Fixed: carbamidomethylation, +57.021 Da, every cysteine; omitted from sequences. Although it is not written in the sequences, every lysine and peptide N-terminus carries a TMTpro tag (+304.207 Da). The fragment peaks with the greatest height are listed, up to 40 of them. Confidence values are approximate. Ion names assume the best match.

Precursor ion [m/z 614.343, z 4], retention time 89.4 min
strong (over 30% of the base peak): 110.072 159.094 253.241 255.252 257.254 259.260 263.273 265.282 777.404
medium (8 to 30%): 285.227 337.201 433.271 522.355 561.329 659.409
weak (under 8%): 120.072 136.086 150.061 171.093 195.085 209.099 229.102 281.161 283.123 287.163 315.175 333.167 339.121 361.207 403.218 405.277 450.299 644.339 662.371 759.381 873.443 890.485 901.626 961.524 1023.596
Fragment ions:
  522.36 y(2)
  659.41 y(3)
  1023.60 y(7)
  433.27 b(1)
  561.33 b(2)
  662.37 b(3)
  777.40 b(4)
  890.49 b(5)
  961.52 b(6)
  405.28 a(1)
  110.07 Imm-H
Peptide call: QQTDIAVNWAGGLHHAK (99%)
Chemical formula: C97[13C]14H174N28[15N]4O30
Calculated mass: 2453.3425 Da
Order not fixed by the main ion series: V7-A10, G11-H14, A16-K17

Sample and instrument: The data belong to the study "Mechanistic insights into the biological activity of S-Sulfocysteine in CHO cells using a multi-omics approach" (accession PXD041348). The sample derives from Cricetulus griseus. Experimental condition: run type: fraction series; strain: CHO-K1 GS; material: cells; extract: tryptic peptides, high pH reversed-phase fraction; fraction: fraction 3. Enzymatic digestion was performed using trypsin. Instrument: timsTOF Pro.